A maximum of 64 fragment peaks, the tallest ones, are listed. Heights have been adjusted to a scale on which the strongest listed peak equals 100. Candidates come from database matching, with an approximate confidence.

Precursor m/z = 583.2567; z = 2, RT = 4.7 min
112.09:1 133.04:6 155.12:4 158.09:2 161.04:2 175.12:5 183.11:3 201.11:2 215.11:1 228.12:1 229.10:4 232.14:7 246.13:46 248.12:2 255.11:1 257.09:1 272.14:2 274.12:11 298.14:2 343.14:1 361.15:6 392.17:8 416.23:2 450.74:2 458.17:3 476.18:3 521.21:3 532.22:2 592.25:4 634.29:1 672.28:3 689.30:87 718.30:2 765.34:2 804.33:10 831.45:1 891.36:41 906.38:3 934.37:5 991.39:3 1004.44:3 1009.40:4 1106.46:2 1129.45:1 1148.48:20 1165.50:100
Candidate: RDEMWSEGR
Assignment confidence: strong
PTMs: none; Calculated monoisotopic mass: 1164.4982 Da; Intensity explained: 33%; Backbone bonds with an ion: 7 of 8; Observed mass: 1164.499 Da; Stretches of unproven order: S6-E7
Interpreted peaks:
175.12,y1
232.14,y2
634.29,y5
765.34,y6
1009.40,y8
272.14,b2
532.22,b4
718.30,b5
934.37,b7
991.39,b8
158.09,y1-17
215.11,y2-17
255.11,b2-17
906.38,a7
1165.50,parent
112.09,immonium R-17
Looks chimeric with: C(+57.02)LSDPAEGC(+57.02)R (2+, m/z 582.74): b2 274.12, b3 361.15, y3 392.17, b4 476.18, y4 521.21, y5 592.25, y6 689.30, y7 804.33, y8 891.36, y9 1004.44

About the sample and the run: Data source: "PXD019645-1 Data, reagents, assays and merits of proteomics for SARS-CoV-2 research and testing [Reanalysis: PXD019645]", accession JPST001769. Enzyme: trypsin. The instrument was Orbitrap Fusion Lumos.